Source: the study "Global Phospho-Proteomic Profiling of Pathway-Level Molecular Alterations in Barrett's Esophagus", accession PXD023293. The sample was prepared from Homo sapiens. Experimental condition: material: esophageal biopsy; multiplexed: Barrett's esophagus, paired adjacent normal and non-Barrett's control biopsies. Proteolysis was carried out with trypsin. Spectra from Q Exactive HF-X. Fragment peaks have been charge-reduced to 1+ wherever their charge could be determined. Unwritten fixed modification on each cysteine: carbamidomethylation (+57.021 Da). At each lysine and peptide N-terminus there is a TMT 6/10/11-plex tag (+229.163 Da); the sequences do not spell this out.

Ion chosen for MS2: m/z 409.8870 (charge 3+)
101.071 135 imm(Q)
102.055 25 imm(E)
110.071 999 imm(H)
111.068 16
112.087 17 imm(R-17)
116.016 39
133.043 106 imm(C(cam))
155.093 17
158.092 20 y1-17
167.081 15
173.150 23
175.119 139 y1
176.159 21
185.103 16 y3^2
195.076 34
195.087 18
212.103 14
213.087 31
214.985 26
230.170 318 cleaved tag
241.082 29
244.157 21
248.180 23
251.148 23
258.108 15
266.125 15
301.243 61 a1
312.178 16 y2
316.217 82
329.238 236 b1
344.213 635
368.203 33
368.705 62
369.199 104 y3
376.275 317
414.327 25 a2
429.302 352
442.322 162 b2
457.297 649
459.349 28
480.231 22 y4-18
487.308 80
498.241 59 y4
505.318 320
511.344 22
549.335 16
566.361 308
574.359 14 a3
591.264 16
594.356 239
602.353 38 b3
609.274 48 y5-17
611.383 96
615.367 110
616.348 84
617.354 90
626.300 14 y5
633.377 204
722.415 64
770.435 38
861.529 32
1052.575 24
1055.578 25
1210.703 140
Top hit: VICQEGHR [0.99]
Monoisotopic mass: 1226.6393 Da
Cleavages seen: 7 of 7
Source protein: NFX1-type zinc finger-containing protein 1 (ZNFX1, Q9P2E3)
Taxon: Homo sapiens